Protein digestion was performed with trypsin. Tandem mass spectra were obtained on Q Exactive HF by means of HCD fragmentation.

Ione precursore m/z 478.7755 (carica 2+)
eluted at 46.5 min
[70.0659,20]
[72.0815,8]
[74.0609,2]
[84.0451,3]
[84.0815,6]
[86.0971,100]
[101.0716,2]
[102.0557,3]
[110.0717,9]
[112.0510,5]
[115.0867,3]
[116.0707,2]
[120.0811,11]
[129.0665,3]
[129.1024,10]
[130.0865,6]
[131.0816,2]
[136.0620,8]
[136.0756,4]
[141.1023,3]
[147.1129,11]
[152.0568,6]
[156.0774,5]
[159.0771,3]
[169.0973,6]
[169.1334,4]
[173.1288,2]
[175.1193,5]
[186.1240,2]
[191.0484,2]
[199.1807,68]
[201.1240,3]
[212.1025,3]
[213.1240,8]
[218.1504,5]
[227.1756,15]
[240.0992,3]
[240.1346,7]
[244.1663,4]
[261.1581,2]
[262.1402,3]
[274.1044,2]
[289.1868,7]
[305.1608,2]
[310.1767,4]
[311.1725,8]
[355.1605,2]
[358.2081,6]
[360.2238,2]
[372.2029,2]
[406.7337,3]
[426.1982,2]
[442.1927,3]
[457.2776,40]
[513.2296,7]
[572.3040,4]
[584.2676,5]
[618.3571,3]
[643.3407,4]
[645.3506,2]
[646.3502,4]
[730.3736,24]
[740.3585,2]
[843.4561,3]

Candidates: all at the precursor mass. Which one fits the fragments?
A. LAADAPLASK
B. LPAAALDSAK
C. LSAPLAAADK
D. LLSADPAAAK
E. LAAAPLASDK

Chosen: D (LLSADPAAAK). Ion types: b and y; matched: 2 for A, 3 for B, 4 for C, 10 for D and 3 for E.

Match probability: 99%
Labelled peaks:
imm P: 70.0659
imm K-NH3: 84.0815
imm L/I: 86.0971
y_1-H2O: 129.1024
y_1-NH3: 130.0865
internal SA-CO: 131.0816
internal PA-CO: 141.1023
y_1: 147.1129
internal SA: 159.0771
internal PA: 169.0973
a_2: 199.1807
y_2-NH3: 201.1240
y_2: 218.1504
b_2: 227.1756
internal PAA: 240.1346
internal SAD: 274.1044
y_3: 289.1868
internal PAAA: 311.1725
internal ADPA: 355.1605
y_4: 360.2238
y_5: 457.2776
y_6: 572.3040
y_7: 643.3407
y_8: 730.3736
y_9: 843.4561